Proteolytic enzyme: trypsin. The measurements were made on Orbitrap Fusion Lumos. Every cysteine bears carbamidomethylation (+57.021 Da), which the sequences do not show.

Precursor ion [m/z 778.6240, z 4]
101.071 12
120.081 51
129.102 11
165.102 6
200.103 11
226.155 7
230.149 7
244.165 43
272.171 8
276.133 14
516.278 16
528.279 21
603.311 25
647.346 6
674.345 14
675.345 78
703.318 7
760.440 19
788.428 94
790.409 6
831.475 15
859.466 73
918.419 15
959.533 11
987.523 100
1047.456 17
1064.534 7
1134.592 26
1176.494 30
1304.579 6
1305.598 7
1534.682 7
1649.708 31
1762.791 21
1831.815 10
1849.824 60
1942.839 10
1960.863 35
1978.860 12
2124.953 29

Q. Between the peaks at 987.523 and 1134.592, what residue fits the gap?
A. The separation is 147.069, consistent with phenylalanine (F) at residue mass 147.068.

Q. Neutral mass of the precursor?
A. The neutral mass is 3110.467 Da, from (m/z − 1.00728) × 4.

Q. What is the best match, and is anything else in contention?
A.
1. RIEEFLAQFQSLDETKEEEDASGSQPK, almost certain, 99%

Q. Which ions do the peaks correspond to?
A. [(987.523, "b8"), (788.428, "b6"), (675.345, "b5"), (859.466, "b7"), (1849.824, "y17"), (120.081, "F immonium"), (244.165, "y2"), (1960.863, "y18-NH3"), (1649.708, "y15"), (1176.494, "y11"), (2124.953, "y19"), (1134.592, "b9"), (603.311, "y6"), (1762.791, "y16"), (528.279, "b4"), (1047.456, "y10"), (516.278, "y5"), (831.475, "a7"), (918.419, "y9"), (674.345, "y7"), (276.133, "internal-QF"), (101.071, "Q immonium"), (129.102, "y1-H2O"), (959.533, "a8"), (200.103, "internal-AQ"), (1831.815, "y17-H2O"), (703.318, "y13++"), (1534.682, "y14"), (226.155, "y2-H2O"), (230.149, "internal-TK"), (647.346, "a5")]

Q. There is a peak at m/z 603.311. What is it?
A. That's y6 at m/z 603.311, in other words the last 6 residues (SGSQPK), charge 1+.

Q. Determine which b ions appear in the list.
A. b4, b5, b6, b7, b8 and b9.